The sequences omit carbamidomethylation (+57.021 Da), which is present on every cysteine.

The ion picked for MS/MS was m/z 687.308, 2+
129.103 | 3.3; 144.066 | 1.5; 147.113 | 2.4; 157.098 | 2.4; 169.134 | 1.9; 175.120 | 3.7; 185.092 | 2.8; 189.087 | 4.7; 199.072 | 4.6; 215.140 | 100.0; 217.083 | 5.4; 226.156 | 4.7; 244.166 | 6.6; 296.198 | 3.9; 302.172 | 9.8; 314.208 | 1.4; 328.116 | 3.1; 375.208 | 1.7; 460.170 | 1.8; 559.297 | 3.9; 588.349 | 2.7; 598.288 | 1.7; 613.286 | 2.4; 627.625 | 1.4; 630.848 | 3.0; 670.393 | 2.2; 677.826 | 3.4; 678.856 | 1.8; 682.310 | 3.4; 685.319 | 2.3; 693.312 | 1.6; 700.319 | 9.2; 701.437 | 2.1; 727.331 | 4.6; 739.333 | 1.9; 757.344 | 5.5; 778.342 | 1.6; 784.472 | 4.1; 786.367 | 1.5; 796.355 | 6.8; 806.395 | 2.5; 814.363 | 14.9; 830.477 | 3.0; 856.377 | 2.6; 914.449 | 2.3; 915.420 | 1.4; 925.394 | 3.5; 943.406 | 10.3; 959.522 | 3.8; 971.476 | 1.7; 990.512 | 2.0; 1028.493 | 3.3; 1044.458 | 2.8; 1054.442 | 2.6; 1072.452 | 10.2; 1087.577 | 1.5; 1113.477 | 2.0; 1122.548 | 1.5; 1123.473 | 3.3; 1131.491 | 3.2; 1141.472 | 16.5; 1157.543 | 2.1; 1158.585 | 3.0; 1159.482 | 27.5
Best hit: no peptide assigned
Precursor neutral mass: 1372.601 Da

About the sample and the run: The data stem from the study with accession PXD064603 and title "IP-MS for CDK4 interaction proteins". The sample was taken from Homo sapiens. Experimental condition: strain: HEK-293T; material: cells; genotype: Flag-CDK4 overexpression; treatment: anti-Flag immunoprecipitation; time: 48 h after transfection; extract: Flag M2-agarose pull-down, SDS-PAGE. Digested with trypsin. Spectra were recorded on Orbitrap Fusion Lumos using HCD fragmentation.